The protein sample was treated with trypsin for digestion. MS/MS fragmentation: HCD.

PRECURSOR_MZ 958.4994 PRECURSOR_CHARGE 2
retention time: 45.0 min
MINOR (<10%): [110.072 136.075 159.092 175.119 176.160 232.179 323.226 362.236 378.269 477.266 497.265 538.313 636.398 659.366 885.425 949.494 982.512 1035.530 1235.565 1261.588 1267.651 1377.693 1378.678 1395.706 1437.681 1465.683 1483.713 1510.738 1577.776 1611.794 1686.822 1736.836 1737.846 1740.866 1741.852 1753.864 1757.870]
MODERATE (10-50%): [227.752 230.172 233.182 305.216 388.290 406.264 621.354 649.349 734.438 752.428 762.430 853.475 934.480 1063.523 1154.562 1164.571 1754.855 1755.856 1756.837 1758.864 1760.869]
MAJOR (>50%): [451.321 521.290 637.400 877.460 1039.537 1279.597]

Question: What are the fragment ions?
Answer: 451.321 [y1] | 637.400 [y2] | 752.428 [y3] | 853.475 [y4] | 982.512 [y5] | 1039.537 [y6] | 1154.562 [y7] | 1267.651 [y8] | 1395.706 [y9] | 1510.738 [y10] | 406.264 [b1] | 521.290 [b2] | 649.349 [b3] | 762.430 [b4] | 877.460 [b5] | 934.480 [b6] | 1063.523 [b7] | 1164.571 [b8] | 1279.597 [b9] | 1465.683 [b10] | 1377.693 [y9-H2O] | 1378.678 [y9-NH3] | 1261.588 [b9-H2O] | 378.269 [a1] | 621.354 [a3] | 734.438 [a4] | 1035.530 [a7] | 1437.681 [a10] | 949.494 [precursor-H2O++] | 159.092 [immonium W] | 305.216 [tag ion]

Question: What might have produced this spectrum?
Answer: (tmtpro)-TDQLDGETDWK(tmtpro), almost certain, 99%

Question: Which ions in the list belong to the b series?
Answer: b1, b2, b3, b4, b5, b6, b7, b8, b9 and b10.

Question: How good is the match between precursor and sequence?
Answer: The mass error is +1.2 ppm, as the calculated m/z is 958.4983.

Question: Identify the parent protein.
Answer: Probable phospholipid-transporting ATPase IIA (ATP9A, O75110), residues 189 to 199; it is shared, with other genes numbering 1.